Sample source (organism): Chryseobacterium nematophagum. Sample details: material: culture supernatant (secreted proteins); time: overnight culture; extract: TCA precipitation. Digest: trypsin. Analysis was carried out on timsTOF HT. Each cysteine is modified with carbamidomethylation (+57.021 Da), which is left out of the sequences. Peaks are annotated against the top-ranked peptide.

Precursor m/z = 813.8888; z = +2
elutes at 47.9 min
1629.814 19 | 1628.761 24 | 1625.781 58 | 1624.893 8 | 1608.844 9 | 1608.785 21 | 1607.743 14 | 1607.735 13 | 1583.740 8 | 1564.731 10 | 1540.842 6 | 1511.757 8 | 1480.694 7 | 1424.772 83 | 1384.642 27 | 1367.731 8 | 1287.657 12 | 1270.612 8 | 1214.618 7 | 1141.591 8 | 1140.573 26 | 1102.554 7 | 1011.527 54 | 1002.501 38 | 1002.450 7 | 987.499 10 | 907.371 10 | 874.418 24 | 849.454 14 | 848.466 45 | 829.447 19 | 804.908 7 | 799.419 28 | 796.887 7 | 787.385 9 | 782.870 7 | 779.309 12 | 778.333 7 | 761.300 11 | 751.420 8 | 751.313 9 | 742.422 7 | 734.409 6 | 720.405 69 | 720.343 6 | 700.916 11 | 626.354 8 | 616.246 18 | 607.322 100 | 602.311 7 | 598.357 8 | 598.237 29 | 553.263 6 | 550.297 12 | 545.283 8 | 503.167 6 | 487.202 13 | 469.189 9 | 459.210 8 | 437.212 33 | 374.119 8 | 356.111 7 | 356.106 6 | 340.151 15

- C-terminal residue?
  R = arginine.

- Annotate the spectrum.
  b3-H2O at 340.151, DEE-H2O internal at 356.111, DEE internal at 374.119, y3 at 437.212, a4 at 459.210, b4-H2O at 469.189, b4 at 487.202, y4 at 550.297, b5-H2O at 598.237, y5 at 607.322, b5 at 616.246, y6 at 720.405, a6 at 751.313, b6-H2O at 761.300, b6 at 779.309, y7 at 848.466, b7 at 907.371, b8-H2O at 1002.450, y8 at 1011.527, y9 at 1140.573, y11 at 1384.642, y12-NH3 at 1480.694

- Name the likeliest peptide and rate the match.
  #1 EIDEEYQLGLFDR	confident, 99%

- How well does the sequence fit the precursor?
  Against the calculated m/z of 813.8859, the error is +3.5 ppm.

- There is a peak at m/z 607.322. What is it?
  The peak at m/z 607.322 is the ion y5, which here means the last 5 residues (GLFDR), charge 1+.

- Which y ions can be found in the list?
  y3, y4, y5, y6, y7, y8, y9 and y11.